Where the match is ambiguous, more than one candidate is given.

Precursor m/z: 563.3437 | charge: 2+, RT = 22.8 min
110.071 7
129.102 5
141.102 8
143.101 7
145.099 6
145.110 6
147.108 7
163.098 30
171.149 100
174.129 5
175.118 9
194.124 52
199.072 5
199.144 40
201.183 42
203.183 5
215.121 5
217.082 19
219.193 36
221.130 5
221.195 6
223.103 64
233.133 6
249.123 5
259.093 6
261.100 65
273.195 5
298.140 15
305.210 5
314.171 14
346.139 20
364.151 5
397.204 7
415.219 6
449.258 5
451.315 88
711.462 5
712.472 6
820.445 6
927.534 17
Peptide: VVDTFLK[iTRAQ8plex]
Reliability: medium
Peaks accounted for: 171.149 -> a2 | 199.144 -> b2 | 305.210 -> intact tag | 314.171 -> b3 | 346.139 -> int DTF-H2O | 364.151 -> int DTF | 397.204 -> b4-H2O | 415.219 -> b4 | 451.315 -> y1 | 711.462 -> y3 | 927.534 -> y5

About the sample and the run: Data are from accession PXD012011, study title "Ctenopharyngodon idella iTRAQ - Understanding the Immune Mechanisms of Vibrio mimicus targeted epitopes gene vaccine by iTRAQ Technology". The origin of the sample is Ctenopharyngodon idella. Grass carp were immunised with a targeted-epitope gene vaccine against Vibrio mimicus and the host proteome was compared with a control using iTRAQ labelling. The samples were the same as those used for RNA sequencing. Enzyme used for proteolysis: trypsin. Instrument: Q Exactive.